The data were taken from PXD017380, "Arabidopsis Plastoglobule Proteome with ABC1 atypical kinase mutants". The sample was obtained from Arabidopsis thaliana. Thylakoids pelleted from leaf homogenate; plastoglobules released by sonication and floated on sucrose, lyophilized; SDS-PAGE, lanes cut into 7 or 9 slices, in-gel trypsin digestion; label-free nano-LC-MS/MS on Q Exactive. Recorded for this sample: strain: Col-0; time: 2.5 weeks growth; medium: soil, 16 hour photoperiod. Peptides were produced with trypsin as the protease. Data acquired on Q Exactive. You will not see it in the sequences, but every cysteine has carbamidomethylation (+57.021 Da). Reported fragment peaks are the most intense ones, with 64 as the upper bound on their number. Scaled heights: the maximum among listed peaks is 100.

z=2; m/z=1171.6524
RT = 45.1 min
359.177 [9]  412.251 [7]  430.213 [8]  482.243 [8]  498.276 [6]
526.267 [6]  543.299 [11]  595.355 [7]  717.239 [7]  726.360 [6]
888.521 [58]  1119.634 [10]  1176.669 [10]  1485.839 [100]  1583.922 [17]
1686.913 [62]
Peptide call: ALINMISNPVNSTVPIAAEIFK - uncertain, 60%
Neutral mass: 2341.290 Da
Marked peaks: y14 at 1485.839 | y16 at 1686.913 | y8 at 888.521 | b5 at 543.299 | int INM at 359.177 | b5-17 at 526.267